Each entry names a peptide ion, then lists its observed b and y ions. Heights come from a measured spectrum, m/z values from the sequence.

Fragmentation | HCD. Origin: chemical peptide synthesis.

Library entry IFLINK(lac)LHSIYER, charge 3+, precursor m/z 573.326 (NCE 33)
175.119 45 y1+
261.160 82 b2+
304.162 7 y2+
374.244 12 b3+
402.704 15 y6++
467.225 15 y3+
559.304 11 y8++
580.309 13 y4+
616.325 49 y9++
667.341 56 y5+
672.867 48 y10++
729.409 45 y11++
802.943 15 y12++
804.400 100 y6+
917.484 52 y7+
1117.600 22 y8+
1231.643 50 y9+
1344.727 10 y10+

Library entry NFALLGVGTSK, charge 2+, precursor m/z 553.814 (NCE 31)
147.113 10 y1+
262.119 95 b2+
331.198 1 y7++
333.156 90 b3+
335.193 11 y3+
387.740 1 y8++
392.214 35 y4+
446.240 9 b4+
491.282 14 y5+
496.792 1 y10++
548.304 85 y6+
559.324 4 b5+
616.345 1 b6+
661.388 71 y7+
772.435 1 b8+
774.472 64 y8+
845.509 100 y9+
992.578 4 y10+

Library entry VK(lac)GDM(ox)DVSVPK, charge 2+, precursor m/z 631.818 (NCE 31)
147.113 19 y1+
244.166 100 y2+
300.192 42 b2+
343.234 16 y3+
357.213 5 b3+
367.655 1 b6++
417.189 1 b7++
430.266 9 y4+
453.715 1 y8++
460.705 1 b8++
472.240 4 b4+
529.334 6 y5+
582.284 31 y10++
619.276 1 b5+
644.361 3 y6+
734.303 8 b6+
791.397 4 y7+
833.371 2 b7+
906.424 4 y8+
920.403 6 b8+
963.445 56 y9+
1019.471 2 b9+
1163.561 3 y10+

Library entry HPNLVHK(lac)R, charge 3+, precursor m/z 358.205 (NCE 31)
175.119 28 y1+
235.119 15 b2+
256.651 29 y3++
281.161 3 b5++
306.185 6 y4++
349.162 20 b3+
349.690 7 b6++
362.727 6 y5++
375.235 31 y2+
419.748 12 y6++
449.748 1 b7++
462.246 32 b4+
468.275 85 y7++
512.294 100 y3+
561.314 12 b5+
611.362 18 y4+
698.373 2 b6+
724.446 24 y5+
838.489 18 y6+

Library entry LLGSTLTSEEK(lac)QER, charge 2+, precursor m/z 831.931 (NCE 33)
175.119 21 y1+
227.175 25 b2+
284.197 14 b3+
304.162 4 y2+
371.229 2 b4+
432.220 8 y3+
472.277 6 b5+
632.336 13 y4+
686.408 2 b7+
761.379 19 y5+
890.421 18 y6+
977.453 64 y7+
1078.501 100 y8+
1191.585 40 y9+
1292.633 29 y10+
1359.700 16 b12+
1379.665 10 y11+
1436.686 53 y12+

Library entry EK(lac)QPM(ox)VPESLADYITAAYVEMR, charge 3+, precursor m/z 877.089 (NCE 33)
175.119 13 y1+
306.159 21 y2+
330.166 13 b2+
351.660 1 b5++
401.194 2 b6++
435.202 8 y3+
449.721 1 b7++
458.225 20 b3+
514.242 1 b8++
534.270 16 y4+
555.277 1 b4+
557.758 2 b9++
697.334 28 y5+
702.313 6 b5+
768.371 45 y6+
801.381 50 b6+
839.408 48 y7+
898.434 2 b7+
940.456 100 y8+
1027.476 4 b8+
1053.540 38 y9+
1086.521 1 y19++
1114.509 4 b9+
1216.603 15 y10+
1227.593 2 b10+
1298.630 2 b11+
1331.630 25 y11+
1402.667 15 y12+
1413.657 6 b12+
1515.751 2 y13+
1576.720 2 b13+
1602.783 2 y14+
1828.879 3 y16+

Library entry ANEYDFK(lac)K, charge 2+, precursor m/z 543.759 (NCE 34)
147.113 85 y1+
186.087 46 b2+
315.130 23 b3+
347.229 47 y2+
494.297 37 y3+
609.324 51 y4+
772.388 34 y5+
901.430 58 y6+
940.405 100 b7+
1015.473 8 y7+

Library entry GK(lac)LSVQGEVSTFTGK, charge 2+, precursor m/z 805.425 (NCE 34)
147.113 14 y1+
204.134 9 y2+
258.145 100 b2+
305.182 18 y3+
371.229 25 b3+
452.250 12 y4+
458.261 6 b4+
553.298 12 y5+
640.330 25 y6+
739.398 14 y7+
868.441 4 y8+
925.463 41 y9+
1053.521 28 y10+
1152.589 15 y11+
1239.622 41 y12+
1352.706 19 y13+

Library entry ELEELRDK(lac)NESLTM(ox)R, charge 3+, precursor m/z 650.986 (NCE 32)
175.119 100 y1+
212.105 24 y3++
243.134 58 b2+
322.154 8 y2+
372.177 14 b3+
423.202 33 y3+
501.219 1 b4+
536.286 21 y4+
614.303 3 b5+
623.318 68 y5+
664.820 3 b10++
669.328 23 y10++
725.870 43 y11++
752.361 3 y6+
770.404 3 b6+
790.391 22 y12++
815.402 1 b13++
854.912 81 y13++
866.404 5 y7+
885.431 25 b7+
911.454 12 y14++
1085.547 9 b8+
1181.547 1 y9+
1199.590 3 b9+

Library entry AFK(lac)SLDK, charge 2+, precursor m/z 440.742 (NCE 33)
147.113 51 y1+
219.113 10 b2+
262.140 44 y2+
310.176 4 b5++
331.690 5 y5++
375.224 24 y3+
405.224 13 y6++
419.229 8 b3+
462.256 70 y4+
662.372 100 y5+
809.440 23 y6+

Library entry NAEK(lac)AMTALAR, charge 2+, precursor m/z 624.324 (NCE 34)
175.119 25 y1+
186.087 26 b2+
246.156 9 y2+
315.130 16 b3+
359.240 8 y3+
430.277 12 y4+
467.263 3 y8++
515.246 5 b4+
531.325 29 y5+
586.283 3 b5+
662.365 51 y6+
733.403 100 y7+
933.519 57 y8+
1062.561 36 y9+

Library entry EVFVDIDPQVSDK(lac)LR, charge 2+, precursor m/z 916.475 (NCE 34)
175.119 55 y1+
229.118 13 b2+
475.255 28 b4+
590.282 14 b5+
1129.585 64 y9+
1242.669 34 y10+
1357.696 100 y11+
1456.764 17 y12+
1603.833 17 y13+